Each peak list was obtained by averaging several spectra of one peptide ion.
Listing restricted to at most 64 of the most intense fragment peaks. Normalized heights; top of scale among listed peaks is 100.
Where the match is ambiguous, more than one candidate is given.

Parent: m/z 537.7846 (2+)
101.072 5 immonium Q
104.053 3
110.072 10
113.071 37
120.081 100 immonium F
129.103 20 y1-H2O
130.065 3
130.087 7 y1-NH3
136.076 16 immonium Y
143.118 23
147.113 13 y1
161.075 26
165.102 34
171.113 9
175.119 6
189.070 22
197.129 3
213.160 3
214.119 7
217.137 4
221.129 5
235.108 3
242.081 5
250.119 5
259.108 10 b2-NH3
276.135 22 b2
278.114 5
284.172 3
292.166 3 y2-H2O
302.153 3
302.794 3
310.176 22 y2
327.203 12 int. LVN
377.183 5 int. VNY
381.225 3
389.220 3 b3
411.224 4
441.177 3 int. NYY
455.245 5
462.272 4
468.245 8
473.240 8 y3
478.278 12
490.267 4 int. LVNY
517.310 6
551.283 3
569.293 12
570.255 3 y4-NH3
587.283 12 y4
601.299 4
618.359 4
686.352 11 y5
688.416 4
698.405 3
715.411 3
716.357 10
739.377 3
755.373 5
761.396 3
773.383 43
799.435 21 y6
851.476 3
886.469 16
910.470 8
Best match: FQLVNYYK [high, 99%]
Elemental formula: C53H75N11O13 | Cleavages seen: 6 of 7 | Species: Escherichia coli | Stretches of unproven order: F1-Q2

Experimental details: This sample is of Escherichia coli origin. These are HCD spectra.